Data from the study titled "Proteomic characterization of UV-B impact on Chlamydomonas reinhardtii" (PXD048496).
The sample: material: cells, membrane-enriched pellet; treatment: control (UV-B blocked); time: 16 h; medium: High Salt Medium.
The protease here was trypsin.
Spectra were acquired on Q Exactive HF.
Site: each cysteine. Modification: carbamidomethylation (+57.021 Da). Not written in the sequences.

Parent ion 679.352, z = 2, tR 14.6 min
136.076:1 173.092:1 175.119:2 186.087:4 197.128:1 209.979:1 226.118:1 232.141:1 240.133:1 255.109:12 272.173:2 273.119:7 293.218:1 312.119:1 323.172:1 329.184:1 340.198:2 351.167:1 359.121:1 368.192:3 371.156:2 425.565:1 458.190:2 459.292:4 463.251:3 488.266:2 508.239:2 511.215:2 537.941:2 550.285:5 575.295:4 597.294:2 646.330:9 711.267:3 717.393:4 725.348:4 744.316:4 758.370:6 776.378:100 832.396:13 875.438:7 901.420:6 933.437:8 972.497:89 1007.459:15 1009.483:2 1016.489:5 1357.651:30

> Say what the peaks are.
173.092 → internal-AT
186.087 → b2
197.128 → internal-PV
255.109 → b3-H2O
273.119 → b3
329.184 → internal-QSL
368.192 → b4-H2O
371.156 → internal-PESG
458.190 → internal-PESGS
463.251 → y5
550.285 → y6
758.370 → y8-H2O
776.378 → y8
972.497 → y10

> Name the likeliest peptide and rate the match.
GQSLPVPESGSATK
Confidence in the match: very high
Next best: -

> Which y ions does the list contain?
y5, y6, y8 and y10.

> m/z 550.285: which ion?
m/z 550.285 corresponds to y6, i.e. the last 6 residues (SGSATK), charge 1+.

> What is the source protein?
SET domain-containing protein (CHLRE_07g321200v5, A0A2K3DJ23), residues 311 to 324.